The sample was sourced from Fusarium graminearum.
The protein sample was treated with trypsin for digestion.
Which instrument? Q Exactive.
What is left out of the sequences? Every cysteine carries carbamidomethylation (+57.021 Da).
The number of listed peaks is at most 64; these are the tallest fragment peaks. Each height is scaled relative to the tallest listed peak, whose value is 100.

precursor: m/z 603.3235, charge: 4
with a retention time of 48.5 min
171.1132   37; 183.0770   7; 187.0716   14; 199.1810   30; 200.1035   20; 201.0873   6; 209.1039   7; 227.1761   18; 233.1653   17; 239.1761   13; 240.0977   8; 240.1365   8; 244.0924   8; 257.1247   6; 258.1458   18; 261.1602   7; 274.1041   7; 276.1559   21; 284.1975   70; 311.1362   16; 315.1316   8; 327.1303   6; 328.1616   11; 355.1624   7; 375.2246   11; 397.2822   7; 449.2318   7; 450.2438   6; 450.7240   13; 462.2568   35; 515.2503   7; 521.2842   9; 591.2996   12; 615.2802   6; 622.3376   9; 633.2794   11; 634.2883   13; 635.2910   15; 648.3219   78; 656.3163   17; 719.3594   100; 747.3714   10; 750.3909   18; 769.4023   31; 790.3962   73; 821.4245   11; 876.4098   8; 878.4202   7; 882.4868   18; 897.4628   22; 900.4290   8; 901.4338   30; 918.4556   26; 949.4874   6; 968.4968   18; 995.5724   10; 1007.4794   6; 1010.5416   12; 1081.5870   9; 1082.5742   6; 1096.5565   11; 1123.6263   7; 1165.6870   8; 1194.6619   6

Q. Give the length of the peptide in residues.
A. A total of 23 residues.

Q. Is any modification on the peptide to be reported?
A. No.

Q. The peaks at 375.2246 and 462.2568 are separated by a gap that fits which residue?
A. The gap is 87.0322, which matches serine (S), residue mass 87.0320.

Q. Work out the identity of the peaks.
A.
- y2 +EK, 276.1559
- y3 +V, 375.2246
- y4 +S, 462.2568
- y5 +E, 591.2996
- y6 +G, 648.3219
- y7 +A, 719.3594
- y8 +A, 790.3962
- y9 +Q, 918.4556
- b2 +GL, 171.1132
- b3 +L, 284.1975
- b4 +L, 397.2822
- y2-H2O, 258.1458
- y9-NH3, 901.4338
- y9-H2O++, 450.7240
- y10-NH3++, 515.2503
- int GE, 187.0716
- int LL-CO, 199.1810
- int QA, 200.1035
- int AH, 209.1039
- int LL, 227.1761
- int LF-CO, 233.1653
- int QQ, 257.1247
- int LF, 261.1602
- int GES, 274.1041
- int QAQ, 328.1616
- int HAIQ, 450.2438

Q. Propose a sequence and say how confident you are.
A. {"GLLLFTQAHAIQAQQAAGESVEK": "secure, 99%"}

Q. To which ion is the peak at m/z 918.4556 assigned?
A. The annotation at m/z 918.4556 is y9, which stands for the last 9 residues (QAAGESVEK), charge 1+.

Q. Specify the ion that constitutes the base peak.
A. At m/z 719.3594: y7, corresponding to the last 7 residues (AGESVEK), charge 1+.